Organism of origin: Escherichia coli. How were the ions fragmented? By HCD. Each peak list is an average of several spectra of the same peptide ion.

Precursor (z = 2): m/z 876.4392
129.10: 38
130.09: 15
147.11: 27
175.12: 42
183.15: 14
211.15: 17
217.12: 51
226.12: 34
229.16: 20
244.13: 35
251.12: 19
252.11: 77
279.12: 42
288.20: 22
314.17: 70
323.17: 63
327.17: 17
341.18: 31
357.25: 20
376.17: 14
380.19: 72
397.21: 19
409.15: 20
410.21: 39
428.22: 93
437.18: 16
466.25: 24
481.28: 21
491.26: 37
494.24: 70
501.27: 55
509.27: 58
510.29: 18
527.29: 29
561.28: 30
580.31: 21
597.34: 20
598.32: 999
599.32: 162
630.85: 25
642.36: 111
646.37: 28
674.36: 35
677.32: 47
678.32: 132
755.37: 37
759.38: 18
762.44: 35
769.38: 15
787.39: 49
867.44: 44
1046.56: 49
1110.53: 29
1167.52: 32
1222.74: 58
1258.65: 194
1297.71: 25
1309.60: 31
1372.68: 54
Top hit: LEHNPDQYIPQELR, probability 99%
Modified residues: none
Formula: C77H118N22O25
Calculated monoisotopic mass: 1750.8638 Da
Bond coverage: 7 of 13
Order taken from the database: L1-E2, P5-D6, Q7-I9, P10-E12
Matched peaks:
y1: 175.12
y2: 288.20
b3: 380.19
a4: 466.25
b4: 494.24
y5: 642.36
y12++: 755.37
precursor-H2O++: 867.44
y8: 1046.56
b9: 1110.53
y10: 1258.65
y11: 1372.68